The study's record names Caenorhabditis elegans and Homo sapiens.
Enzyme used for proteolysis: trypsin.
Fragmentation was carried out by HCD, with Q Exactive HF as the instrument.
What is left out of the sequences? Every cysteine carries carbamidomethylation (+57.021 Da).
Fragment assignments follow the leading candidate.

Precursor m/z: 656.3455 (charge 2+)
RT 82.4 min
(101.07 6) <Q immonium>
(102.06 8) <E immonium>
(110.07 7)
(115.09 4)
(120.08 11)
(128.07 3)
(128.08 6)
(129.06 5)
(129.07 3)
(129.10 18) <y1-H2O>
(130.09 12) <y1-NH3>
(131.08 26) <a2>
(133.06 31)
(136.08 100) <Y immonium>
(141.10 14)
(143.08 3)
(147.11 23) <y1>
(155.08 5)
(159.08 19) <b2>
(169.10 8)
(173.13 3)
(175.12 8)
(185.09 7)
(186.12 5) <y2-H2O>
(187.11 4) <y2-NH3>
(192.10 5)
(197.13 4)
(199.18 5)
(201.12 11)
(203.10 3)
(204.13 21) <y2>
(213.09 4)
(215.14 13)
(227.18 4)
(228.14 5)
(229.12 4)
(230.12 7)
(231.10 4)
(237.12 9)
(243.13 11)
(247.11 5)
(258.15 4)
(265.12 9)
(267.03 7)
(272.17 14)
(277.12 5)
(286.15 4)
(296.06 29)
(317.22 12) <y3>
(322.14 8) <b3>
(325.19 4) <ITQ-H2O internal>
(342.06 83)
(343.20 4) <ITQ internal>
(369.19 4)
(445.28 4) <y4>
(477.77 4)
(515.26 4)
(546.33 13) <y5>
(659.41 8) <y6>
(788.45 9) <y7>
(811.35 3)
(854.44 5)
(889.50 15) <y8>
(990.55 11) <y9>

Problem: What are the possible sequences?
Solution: SAYTTEITQIGK [very strong]

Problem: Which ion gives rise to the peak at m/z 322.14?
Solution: The ion b3 accounts for m/z 322.14: the first 3 residues (SAY), charge 1+.

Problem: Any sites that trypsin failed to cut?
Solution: Count: 0.